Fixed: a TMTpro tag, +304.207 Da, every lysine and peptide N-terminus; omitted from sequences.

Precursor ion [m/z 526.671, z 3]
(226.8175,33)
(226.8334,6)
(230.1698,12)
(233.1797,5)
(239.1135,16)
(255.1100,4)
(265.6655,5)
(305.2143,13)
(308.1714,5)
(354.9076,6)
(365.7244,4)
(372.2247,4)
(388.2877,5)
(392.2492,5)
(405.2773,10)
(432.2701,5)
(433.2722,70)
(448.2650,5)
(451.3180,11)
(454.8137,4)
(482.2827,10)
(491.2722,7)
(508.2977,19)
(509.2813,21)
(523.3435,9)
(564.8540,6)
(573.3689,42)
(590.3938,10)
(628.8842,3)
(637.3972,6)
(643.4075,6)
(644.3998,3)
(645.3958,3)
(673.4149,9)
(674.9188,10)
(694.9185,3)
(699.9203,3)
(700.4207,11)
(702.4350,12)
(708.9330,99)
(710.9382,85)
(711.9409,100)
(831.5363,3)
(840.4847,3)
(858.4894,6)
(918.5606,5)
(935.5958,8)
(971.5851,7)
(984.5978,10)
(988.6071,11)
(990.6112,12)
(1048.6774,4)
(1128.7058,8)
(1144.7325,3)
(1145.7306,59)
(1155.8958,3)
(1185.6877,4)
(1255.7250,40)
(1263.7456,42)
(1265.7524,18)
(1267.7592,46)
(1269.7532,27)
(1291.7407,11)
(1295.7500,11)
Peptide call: QPLSQIKR
Estimated confidence: 99%
Formula: C58[13C]14H126N16[15N]4O18; Calculated mass: 1576.9910 Da; Matched intensity: 25%; Bond coverage: 5 of 7; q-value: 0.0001; Source protein: Threonine ammonia-lyase (ilvA, Q6MP14); Residues: 217-224; Protein's organism: Bdellovibrio bacteriovorus; Precursor neutral mass: 1576.991 Da
Fragment annotation: intact tag 305.2143, a1 405.2773, b1 433.2722, y7-NH3^2+ 564.8540, y7^2+ 573.3689, y2-NH3 590.3938, b3 643.4075, y4-NH3 831.5363, b5-H2O 840.4847, b5 858.4894, y5-NH3 918.5606, y5 935.5958, b6 971.5851, y6 1048.6774, y7-NH3 1128.7058, y7 1145.7306

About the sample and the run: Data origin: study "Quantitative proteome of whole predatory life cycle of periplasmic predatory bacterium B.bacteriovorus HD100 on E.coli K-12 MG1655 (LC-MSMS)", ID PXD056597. Organism of origin: Bdellovibrio bacteriovorus HD100. Experimental condition: strain: HD100 and K-12 MG1655; material: cell pellet; genotype: wild type; medium: Ca/HEPES buffer. Peptides were generated by digestion with trypsin. Run on Orbitrap Fusion Lumos.